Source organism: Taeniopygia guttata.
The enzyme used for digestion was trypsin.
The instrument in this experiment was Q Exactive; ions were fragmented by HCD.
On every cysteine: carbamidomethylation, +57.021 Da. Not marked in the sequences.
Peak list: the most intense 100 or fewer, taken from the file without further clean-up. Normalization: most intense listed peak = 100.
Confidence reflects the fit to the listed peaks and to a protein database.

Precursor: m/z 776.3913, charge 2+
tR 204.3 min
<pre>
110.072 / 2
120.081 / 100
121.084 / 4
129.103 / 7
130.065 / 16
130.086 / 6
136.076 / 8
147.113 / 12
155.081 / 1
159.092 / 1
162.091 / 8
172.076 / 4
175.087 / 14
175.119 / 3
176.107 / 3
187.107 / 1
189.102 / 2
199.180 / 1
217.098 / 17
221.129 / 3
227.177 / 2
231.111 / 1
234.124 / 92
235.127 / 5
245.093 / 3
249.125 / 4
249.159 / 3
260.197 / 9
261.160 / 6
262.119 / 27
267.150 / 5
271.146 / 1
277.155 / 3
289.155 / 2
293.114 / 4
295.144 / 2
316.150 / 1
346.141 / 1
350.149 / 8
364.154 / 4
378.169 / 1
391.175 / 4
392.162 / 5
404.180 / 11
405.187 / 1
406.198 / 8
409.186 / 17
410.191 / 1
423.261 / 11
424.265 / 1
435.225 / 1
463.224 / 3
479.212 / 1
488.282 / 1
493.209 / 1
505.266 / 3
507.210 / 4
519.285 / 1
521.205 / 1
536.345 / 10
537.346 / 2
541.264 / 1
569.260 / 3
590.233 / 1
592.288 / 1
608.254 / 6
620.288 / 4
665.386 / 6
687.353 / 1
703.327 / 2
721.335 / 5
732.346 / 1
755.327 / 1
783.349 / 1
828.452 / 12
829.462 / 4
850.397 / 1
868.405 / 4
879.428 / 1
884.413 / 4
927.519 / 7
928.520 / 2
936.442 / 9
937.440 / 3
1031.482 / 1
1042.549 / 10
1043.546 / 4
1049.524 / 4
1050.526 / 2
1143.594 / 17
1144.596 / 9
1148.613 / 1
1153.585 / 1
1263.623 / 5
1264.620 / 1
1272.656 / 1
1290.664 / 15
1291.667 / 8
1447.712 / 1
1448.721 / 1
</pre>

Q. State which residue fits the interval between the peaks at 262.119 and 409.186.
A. The spacing comes out at 147.067. That corresponds to phenylalanine (F), residue mass 147.068.

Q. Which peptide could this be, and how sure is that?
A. NFFTDVYELYIK
P(correct): 99%
Next best: none

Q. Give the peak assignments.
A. immonium F = 120.08; immonium F iso1 = 121.08; y1-H2O = 129.10; y1-NH3 = 130.09; immonium Y = 136.08; y1 = 147.11; int(FT-CO) = 221.13; int(FT-H2O) = 231.11; a2 = 234.12; a2 iso1 = 235.13; b2-NH3 = 245.09; int(FT) = 249.13; int(LY-CO) = 249.16; y2 = 260.20; b2 = 262.12; int(FF-CO) = 267.15; int(LY) = 277.16; int(YE) = 293.11; int(FF) = 295.14; int(TDV) = 316.15; int(FTD-H2O) = 346.14; int(FTD) = 364.15; int(DVY) = 378.17; b3-H2O = 391.18; b3-NH3 = 392.16; int(YEL) = 406.20; b3 = 409.19; b3 iso1 = 410.19; y3 = 423.26; y3 iso1 = 424.27; int(TDVY) = 479.21; b4-NH3 = 493.21; int(VYEL) = 505.27; int(DVYE) = 507.21; int(ELYI) = 519.29; y4 = 536.35; y4 iso1 = 537.35; int(YELY) = 569.26; y5 = 665.39; y6 = 828.45; y6 iso1 = 829.46; y7 = 927.52; y7 iso1 = 928.52; y8 = 1042.55; y8 iso1 = 1043.55; y9 = 1143.59; y9 iso1 = 1144.60; y10-H2O = 1272.66; y10 = 1290.66; y10 iso1 = 1291.67

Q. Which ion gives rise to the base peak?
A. The ion immonium F accounts for m/z 120.081: the immonium ion of phenylalanine.

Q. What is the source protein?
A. Trafficking protein particle complex subunit 2 (TRAPPC2, H0ZD04), residues 107 to 118; number of other genes with the same peptide: 1.